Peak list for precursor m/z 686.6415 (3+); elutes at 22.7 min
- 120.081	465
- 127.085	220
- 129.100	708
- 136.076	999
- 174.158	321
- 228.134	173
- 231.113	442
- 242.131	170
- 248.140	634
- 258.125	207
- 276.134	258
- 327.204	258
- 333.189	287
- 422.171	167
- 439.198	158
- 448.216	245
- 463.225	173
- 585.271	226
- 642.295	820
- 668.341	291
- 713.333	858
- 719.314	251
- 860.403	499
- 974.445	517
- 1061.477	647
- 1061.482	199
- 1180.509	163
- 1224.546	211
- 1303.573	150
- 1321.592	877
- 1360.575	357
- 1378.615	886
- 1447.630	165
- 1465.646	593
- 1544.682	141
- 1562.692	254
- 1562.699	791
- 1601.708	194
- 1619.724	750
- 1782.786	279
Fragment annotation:
- y(3), 333.189
- y(4), 448.216
- y(5), 585.271
- y(6), 642.295
- y(7), 713.333
- y(8), 860.403
- y(9), 974.445
- y(10), 1061.477
- y(11), 1224.546
- y(12), 1321.592
- y(13), 1378.615
- y(14), 1465.646
- y(15), 1562.699
- y(16), 1619.724
- y(17), 1782.786
- b(2), 276.134
- b(3), 439.198
- y(12)-H2O, 1303.573
- y(14)-H2O, 1447.630
- y(15)-H2O, 1544.682
- y(16)-H2O, 1601.708
- b(2)-H2O, 258.125
- b(3)-NH3, 422.171
- b(7)-H2O, 719.314
- b(11)-H2O, 1180.509
- a(2), 248.140
- immonium F, 120.081
- immonium Y, 136.076
Assignment: QFYGPSGPYSNFAGHDASR
Est. probability: 0.99
PTMs: none
Chemical formula: C92H124N26O29
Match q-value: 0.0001
Residues whose order the peaks leave open: Q1-F2, A17-R19

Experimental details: The sample was digested using trypsin.